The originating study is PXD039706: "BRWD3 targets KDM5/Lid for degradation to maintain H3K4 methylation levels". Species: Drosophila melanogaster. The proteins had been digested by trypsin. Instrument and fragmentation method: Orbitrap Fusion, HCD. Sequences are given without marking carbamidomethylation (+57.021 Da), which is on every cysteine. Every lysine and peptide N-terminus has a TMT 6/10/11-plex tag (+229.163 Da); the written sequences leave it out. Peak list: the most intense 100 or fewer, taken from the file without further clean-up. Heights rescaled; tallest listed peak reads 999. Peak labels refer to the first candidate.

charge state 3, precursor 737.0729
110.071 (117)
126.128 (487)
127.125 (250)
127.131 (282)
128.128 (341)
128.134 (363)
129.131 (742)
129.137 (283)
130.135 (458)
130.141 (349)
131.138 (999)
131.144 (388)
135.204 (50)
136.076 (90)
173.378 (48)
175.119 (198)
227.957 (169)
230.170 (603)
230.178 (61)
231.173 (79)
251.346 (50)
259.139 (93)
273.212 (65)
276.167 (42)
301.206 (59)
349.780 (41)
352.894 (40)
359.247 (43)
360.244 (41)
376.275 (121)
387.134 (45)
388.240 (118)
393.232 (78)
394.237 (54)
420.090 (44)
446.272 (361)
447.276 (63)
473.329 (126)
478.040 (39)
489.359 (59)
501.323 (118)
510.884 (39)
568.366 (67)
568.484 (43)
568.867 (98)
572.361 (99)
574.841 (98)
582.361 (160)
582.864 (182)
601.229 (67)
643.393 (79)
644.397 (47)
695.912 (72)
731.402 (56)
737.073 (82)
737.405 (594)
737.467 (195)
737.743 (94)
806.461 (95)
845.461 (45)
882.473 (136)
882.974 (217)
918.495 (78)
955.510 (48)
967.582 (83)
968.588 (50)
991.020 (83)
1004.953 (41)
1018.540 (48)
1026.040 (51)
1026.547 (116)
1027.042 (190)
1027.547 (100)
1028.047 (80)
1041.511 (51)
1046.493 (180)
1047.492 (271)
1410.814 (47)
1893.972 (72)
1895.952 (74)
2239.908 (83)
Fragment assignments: y1 +R (175.119), y2 +T (276.167), y4 +AV (446.272), y9 (1046.493), b1 +A (301.206), b2 +S (388.240), b3 +L (501.323), b4 +A (572.361), b5 +A (643.393), b6 +Y (806.461), b7^2 +K (582.361), b12^2 (882.473), y2-NH3 (259.139), a1 (273.212), a2 (360.244), a3 (473.329), parent-NH3^3 (731.402), parent^3 (737.073), PEC internal (387.134), PECVD internal (601.229), imm(Y) (136.076), intact tag (230.170), reporter (126.128), reporter (127.125), reporter (127.131), reporter (128.128), reporter (128.134), reporter (129.131), reporter (129.137), reporter (130.135), reporter (130.141), reporter (131.138), reporter (131.144), intact tag isotope (231.173), y4 isotope (447.276), b7^2 isotope (582.864), b5 isotope (644.397), b12^2 isotope (882.974)
Putative peptide: ASLAAYKPECVDAVTR (very strong)
Chemical formula: C91[13C]8H163N23[15N]2O29S; Intensity explained: 68%; Cleavages seen: 10 of 15; Observed mass: 2208.197 Da; Order not fixed by the main ion series: P8-D12, A13-V14